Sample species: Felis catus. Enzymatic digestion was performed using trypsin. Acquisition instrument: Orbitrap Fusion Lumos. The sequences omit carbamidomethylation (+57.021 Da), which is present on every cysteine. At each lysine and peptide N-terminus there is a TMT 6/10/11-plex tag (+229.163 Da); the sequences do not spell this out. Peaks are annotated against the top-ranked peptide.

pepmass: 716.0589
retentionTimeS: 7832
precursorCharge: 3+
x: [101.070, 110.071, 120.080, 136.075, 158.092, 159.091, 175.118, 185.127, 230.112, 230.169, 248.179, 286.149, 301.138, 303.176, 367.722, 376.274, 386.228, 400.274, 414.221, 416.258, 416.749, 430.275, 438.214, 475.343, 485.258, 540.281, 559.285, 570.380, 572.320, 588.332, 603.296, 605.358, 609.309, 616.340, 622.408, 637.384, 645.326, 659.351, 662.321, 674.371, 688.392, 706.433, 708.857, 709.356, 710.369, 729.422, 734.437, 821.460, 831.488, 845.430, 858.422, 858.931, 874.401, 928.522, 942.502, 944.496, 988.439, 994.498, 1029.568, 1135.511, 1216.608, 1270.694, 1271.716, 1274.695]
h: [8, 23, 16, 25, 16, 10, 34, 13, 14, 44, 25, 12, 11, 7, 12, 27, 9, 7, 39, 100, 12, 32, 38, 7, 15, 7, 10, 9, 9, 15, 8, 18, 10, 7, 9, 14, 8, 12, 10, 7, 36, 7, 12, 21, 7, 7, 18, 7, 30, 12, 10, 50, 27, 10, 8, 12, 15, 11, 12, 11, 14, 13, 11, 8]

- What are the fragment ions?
  imm. Q (101.070), imm. F (120.080), imm. W (159.091), whole tag (230.169), y5++ (367.722), y1 (376.274), b3 (572.320), y4 (637.384), b4 (659.351), y5 (734.437), y6 (831.488), b5 (845.430), b6 (944.496), b9 (1216.608)

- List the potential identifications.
  VQDSWVTNGVPPGFGK
Estimated confidence: near certain

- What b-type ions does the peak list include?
  b3, b4, b5, b6 and b9.

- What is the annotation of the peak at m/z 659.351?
  The m/z 659.351 peak is b4, meaning the first 4 residues (VQDS), charge 1+.